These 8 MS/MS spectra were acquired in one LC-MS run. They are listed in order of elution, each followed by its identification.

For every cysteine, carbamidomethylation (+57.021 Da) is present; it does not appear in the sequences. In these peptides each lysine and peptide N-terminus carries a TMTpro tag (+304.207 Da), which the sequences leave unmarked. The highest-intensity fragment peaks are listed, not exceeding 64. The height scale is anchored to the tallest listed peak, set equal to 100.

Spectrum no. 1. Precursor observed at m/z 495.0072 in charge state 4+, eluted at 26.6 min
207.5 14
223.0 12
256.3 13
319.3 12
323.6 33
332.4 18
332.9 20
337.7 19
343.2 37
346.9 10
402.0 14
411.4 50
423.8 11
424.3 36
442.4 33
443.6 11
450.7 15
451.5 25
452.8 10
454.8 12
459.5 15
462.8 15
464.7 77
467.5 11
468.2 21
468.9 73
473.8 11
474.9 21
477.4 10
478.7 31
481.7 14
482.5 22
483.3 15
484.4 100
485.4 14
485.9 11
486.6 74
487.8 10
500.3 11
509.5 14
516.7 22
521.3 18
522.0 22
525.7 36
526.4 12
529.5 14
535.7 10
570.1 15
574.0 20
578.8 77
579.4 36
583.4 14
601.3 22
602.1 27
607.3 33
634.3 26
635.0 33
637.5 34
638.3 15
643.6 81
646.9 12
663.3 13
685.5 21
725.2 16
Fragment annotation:
mz,ion
685.5,y3 +PHK
464.7,y6++ +GGQ
522.0,y7++ +D
578.8,y8++ +N
643.6,y9++ +E
442.4,b1 +H
346.9,b3++ +SY
411.4,b4++ +E
525.7,b6++ +ND
646.9,b9++ +GGQ
443.6,b1 isotope
Proposed peptides:
- HSYENDGGQPHK | 98%
Bond coverage: 6 of 11

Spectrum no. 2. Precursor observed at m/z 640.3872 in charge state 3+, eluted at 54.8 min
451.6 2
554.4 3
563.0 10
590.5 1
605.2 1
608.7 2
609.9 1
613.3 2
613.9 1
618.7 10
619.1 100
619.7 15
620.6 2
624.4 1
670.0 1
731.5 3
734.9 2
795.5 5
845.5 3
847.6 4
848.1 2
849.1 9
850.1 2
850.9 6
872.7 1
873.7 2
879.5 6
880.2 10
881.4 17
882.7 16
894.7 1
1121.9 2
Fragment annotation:
mz,ion
451.6,y1 +K
563.0,y4++ +QLK
795.5,b4
Proposed peptides:
- M[+15.9949]EVDQLKK | 90%
Bond coverage: 2 of 7

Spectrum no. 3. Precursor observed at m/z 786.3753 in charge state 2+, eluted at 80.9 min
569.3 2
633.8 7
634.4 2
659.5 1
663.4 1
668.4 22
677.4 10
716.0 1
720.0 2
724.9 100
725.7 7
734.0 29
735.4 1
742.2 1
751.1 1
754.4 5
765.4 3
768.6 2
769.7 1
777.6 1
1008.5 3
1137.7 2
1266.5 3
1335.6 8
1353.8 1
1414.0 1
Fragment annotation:
mz,ion
765.4,b4
1008.5,b6 +DQ
1266.5,b8 +EE
1335.6,b9-H2O
Proposed peptides:
- TDMIDQEESIS | 90%
Bond coverage: 3 of 10

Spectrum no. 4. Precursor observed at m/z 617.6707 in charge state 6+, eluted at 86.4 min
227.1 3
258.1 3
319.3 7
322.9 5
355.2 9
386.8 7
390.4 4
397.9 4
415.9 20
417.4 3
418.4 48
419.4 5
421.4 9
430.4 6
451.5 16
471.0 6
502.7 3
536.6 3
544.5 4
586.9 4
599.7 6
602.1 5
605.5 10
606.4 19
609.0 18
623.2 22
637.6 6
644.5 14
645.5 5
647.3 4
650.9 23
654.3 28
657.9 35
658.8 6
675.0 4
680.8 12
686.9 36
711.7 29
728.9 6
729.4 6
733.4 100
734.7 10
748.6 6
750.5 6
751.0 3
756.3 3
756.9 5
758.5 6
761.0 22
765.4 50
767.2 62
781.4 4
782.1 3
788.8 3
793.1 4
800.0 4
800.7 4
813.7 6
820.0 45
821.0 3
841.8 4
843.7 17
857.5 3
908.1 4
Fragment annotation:
mz,ion
451.5,y1 +K
637.6,y2 +W
765.4,y3 +Q
623.2,y7++
680.8,y8++ +D
418.4,b1 +I
644.5,b3 +PE
820.0,b20+++
390.4,a1
419.4,b1 isotope
645.5,b3 isotope
Proposed peptides:
- IPEQSVLLLHACAHNPTGVDPRPEQWK | 90%
Bond coverage: 7 of 26

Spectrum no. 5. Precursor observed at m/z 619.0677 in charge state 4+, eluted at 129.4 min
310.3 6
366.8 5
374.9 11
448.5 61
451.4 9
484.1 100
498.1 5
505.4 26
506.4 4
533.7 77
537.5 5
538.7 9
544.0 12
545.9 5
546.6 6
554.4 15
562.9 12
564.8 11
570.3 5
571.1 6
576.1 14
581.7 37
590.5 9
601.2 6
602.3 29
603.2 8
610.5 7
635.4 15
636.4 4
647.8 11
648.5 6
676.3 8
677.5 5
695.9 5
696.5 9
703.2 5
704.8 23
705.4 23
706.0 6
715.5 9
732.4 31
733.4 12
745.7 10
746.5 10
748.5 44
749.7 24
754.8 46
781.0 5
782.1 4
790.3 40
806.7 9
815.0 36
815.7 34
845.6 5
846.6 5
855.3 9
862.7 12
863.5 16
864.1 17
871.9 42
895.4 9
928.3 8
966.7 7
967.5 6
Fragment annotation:
mz,ion
505.4,y5
310.3,y6++ +N
732.4,y7 +I
366.8,y7++
845.6,y8 +L
545.9,y10++ +NM
647.8,y12++ +GF
704.8,y13++ +N
754.8,y14++ +V
790.3,y15++ +A
863.5,y16++ +F
635.4,b4
748.5,b5 +L
895.4,b6 +F
966.7,b7 +A
749.7,b12++
815.0,b13++ +M
871.9,b14++ +L
928.3,b15++ +I
601.2,y6-H2O
602.3,y6-NH3
695.9,y13-H2O++
448.5,b6++ or y4
506.4,y5 isotope
603.2,y6-NH3 isotope
636.4,b4 isotope
733.4,y7 isotope
967.5,b7 isotope
Proposed peptides:
- GDSALFAVNGFNMLINGGSER | 99%
Bond coverage: 12 of 20

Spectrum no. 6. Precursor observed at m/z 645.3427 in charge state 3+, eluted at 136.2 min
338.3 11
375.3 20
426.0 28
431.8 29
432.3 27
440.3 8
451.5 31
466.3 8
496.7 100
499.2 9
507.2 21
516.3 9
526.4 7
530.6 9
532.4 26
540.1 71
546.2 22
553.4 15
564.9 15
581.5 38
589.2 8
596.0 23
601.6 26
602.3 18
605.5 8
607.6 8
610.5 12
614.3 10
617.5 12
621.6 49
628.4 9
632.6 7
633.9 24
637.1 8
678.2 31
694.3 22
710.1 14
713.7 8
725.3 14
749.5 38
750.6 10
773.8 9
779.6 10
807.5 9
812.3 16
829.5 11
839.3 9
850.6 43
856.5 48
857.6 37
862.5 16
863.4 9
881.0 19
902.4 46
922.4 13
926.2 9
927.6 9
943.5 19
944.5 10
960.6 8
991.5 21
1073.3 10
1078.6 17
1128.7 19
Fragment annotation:
mz,ion
856.5,y7
943.5,y8 +S
749.5,b4
862.5,b5 +L
991.5,b6 +E
1078.6,b7 +S
540.1,b7++
773.8,b11++
902.4,b13++ +QQ
499.2,y4-H2O
750.6,b4 isotope
863.4,b5 isotope
944.5,y8 isotope
Proposed peptides:
- LMEALESPLEEQQI | 90%
Bond coverage: 6 of 13

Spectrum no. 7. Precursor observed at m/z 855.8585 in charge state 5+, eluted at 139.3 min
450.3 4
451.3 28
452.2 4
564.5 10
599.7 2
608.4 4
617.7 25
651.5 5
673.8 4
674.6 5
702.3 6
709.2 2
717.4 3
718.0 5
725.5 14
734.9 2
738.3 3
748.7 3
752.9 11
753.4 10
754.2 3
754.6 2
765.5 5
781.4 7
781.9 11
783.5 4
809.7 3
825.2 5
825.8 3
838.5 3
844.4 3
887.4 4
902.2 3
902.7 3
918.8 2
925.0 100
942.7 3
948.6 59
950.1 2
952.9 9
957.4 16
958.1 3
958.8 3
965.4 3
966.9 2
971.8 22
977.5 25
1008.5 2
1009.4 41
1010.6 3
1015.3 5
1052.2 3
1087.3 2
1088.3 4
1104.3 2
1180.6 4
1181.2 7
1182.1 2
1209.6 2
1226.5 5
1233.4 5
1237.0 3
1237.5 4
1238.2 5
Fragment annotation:
mz,ion
451.3,y1 +K
564.5,y2 +L
651.5,y3 +S
617.7,y9++
752.9,y12++ +ASL
958.8,y16++
1180.6,b15++
948.6,y6-H2O
Proposed peptides:
- M[+15.9949]IEEDTEEEEDKASVLGQLASLPGLDLSSLK | 99%
Bond coverage: 6 of 30

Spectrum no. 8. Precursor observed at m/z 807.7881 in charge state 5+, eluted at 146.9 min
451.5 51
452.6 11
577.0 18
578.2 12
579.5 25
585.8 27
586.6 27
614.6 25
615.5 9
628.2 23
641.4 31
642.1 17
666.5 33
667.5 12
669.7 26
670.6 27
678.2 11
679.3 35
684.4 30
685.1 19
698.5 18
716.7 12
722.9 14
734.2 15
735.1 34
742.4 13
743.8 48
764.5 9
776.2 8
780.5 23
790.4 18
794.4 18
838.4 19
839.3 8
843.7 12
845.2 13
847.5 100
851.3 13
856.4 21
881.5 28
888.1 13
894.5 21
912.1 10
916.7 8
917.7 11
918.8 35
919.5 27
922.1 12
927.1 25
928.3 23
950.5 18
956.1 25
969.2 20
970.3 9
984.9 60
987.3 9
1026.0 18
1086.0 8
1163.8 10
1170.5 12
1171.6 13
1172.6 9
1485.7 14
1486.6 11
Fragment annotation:
mz,ion
451.5,y1 +K
579.5,y2 +Q
666.5,y3 +S
794.4,y4 +Q
628.2,y8++
684.4,y9++ +I
927.1,y13++
984.9,y14++ +D
1170.5,b8
1485.7,b10 +WE
969.2,b14-H2O++
452.6,y1 isotope
667.5,y3 isotope
1486.6,b10 isotope
Proposed peptides:
- GFSDEDNTWEPEENLDCPDLIAEFLQSQK | 90%
Bond coverage: 10 of 28

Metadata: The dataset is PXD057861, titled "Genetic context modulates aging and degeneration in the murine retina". The analysed material came from Mus musculus. Experimental condition: material: retina; mixed conditions: nine mouse strains at 4, 12 and 18 months, both sexes, plus pooled carrier channel. Proteolysis: trypsin. Precursors were fragmented using CID; instrument: Orbitrap Eclipse. Fragment m/z values are accurate only to about 0.5.